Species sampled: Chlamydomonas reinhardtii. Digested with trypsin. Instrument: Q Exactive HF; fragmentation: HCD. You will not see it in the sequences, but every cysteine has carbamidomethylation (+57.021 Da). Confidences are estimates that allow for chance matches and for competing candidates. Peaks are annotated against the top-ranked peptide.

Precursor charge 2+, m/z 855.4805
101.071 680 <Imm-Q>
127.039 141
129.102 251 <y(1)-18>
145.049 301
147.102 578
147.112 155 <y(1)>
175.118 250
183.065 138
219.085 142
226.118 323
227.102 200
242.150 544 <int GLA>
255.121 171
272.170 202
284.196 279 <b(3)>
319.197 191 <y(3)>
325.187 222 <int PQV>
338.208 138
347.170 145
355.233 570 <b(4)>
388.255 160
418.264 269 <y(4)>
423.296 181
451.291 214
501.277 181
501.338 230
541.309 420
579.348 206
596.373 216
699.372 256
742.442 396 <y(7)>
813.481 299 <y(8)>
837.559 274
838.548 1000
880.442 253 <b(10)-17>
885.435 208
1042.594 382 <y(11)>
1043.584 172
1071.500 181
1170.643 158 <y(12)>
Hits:
1. LGLAGQQGTAAPQVVATK 0.99
Modifications: none | Monoisotopic mass: 1708.9472 Da | Precursor mass error: -0.4 ppm | Explained intensity: 41% | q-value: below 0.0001 | Stretches of unproven order: L1-L3, G5-Q6, G8-A10, P12-V14, A16-T17